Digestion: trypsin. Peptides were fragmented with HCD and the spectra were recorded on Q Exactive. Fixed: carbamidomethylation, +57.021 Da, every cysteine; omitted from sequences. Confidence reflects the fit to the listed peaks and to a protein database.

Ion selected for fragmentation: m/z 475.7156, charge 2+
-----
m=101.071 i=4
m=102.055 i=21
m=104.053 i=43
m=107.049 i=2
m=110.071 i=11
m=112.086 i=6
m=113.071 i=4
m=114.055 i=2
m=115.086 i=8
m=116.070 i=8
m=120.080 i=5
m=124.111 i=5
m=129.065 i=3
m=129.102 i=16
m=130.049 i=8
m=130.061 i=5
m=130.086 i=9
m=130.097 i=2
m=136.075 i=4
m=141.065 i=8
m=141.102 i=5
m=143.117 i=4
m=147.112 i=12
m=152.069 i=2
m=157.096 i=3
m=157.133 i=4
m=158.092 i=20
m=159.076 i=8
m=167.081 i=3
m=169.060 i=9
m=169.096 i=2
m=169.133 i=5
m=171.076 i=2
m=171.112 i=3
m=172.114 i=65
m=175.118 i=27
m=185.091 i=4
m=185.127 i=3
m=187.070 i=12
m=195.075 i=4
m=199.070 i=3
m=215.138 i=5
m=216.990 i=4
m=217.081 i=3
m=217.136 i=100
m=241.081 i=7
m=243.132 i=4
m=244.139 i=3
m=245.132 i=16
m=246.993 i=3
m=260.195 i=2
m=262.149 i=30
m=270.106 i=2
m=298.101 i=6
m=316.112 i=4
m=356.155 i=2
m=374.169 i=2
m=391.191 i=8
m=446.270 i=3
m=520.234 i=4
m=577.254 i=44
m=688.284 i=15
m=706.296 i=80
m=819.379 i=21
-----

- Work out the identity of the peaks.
  102.055 immonium E, 104.053 immonium M, 112.086 immonium R-NH3, 158.092 y(1)-NH3, 159.076 internal EG-CO, 169.060 internal EG-H2O, 175.118 y(1), 187.070 internal EG, 199.070 internal ES-H2O, 215.138 internal LE-CO, 217.081 internal ES, 217.136 a(2), 243.132 internal LE, 244.139 y(2)-H2O, 245.132 b(2), 262.149 y(2), 298.101 internal EGE-H2O, 316.112 internal EGE, 374.169 b(3), 391.191 y(3), 520.234 y(4), 577.254 y(5), 688.284 y(6)-H2O, 706.296 y(6), 819.379 y(7)

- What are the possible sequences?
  {"MLEGEESR": 0.99}

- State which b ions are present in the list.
  b2 and b3.

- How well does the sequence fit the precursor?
  That is an error of -0.9 ppm, since the calculated m/z is 475.7160.